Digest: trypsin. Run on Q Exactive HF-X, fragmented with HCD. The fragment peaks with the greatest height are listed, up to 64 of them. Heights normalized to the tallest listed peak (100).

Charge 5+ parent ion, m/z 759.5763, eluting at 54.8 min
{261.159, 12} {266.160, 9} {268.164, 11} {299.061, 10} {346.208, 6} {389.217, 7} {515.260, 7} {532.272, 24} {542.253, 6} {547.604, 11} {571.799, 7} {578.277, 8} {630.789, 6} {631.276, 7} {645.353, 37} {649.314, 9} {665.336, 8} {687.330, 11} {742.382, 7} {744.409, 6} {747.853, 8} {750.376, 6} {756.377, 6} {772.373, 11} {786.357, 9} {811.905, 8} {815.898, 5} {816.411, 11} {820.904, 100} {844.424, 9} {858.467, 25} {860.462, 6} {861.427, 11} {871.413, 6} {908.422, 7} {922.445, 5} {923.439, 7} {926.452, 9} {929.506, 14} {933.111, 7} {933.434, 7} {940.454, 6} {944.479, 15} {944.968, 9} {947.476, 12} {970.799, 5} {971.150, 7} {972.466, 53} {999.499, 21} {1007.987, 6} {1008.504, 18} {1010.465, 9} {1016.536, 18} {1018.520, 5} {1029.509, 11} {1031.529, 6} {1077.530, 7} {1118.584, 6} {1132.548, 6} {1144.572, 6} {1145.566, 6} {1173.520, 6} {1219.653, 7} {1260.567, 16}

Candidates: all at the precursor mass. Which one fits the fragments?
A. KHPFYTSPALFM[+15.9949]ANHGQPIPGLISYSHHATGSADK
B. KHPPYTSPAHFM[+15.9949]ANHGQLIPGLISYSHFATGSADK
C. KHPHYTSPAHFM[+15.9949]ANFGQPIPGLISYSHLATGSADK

Which one? A, KHPFYTSPALFM[+15.9949]ANHGQPIPGLISYSHHATGSADK. Matched b and y fragment ions: 22 for A, 7 for B and 4 for C.

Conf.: secure, 99%
Peak labels:
- 261.159: int(LF)
- 266.160: b2
- 268.164: int(IPG)
- 515.260: b9++
- 547.604: y16+++
- 571.799: b10++
- 578.277: y6
- 630.789: y12++
- 649.314: y7
- 687.330: y13++
- 756.377: b6-H2O
- 772.373: y15++
- 811.905: y16-H2O++
- 820.904: y16++
- 861.427: b7
- 871.413: b15-NH3++
- 908.422: b16++
- 922.445: y26+++
- 923.439: y9
- 940.454: b8-H2O
- 972.466: b17++
- 1010.465: y10
- 1018.520: y20++
- 1029.509: b9
- 1077.530: b19++
- 1144.572: y32+++
- 1145.566: b21-H2O++
- 1173.520: y11
- 1260.567: y12